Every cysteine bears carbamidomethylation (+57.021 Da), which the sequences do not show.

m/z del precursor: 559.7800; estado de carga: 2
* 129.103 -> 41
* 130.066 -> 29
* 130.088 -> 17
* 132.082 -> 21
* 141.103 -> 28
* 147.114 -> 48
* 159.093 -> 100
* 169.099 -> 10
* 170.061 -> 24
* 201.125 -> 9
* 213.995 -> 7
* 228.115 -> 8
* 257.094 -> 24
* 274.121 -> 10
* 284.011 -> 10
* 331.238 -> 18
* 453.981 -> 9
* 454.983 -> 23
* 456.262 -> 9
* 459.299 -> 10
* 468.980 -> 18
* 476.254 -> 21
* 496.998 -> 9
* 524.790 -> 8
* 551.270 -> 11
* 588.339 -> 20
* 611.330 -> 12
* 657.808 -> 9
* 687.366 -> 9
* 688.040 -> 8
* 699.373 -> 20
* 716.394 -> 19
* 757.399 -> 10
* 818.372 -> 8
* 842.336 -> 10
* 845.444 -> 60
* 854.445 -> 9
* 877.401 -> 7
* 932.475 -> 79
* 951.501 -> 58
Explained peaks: y1 +K 147.114 | y3 +AI 331.238 | y4 +Q 459.299 | y5 +E 588.339 | y6 +Q 716.394 | y7 +E 845.444 | y8 +S 932.475 | b2 +WS 274.121 | y1-H2O 129.103 | y1-NH3 130.088 | y6-NH3 699.373 | b7-NH3 842.336 | parent-NH3^2 551.270 | imm W 159.093
First choice: WSEQEQAIK (0.99)
Error: +4.5 ppm; Observed mass: 1117.545 Da

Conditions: Organism of origin: Homo sapiens. Digestion: trypsin. Fragmentation used: HCD.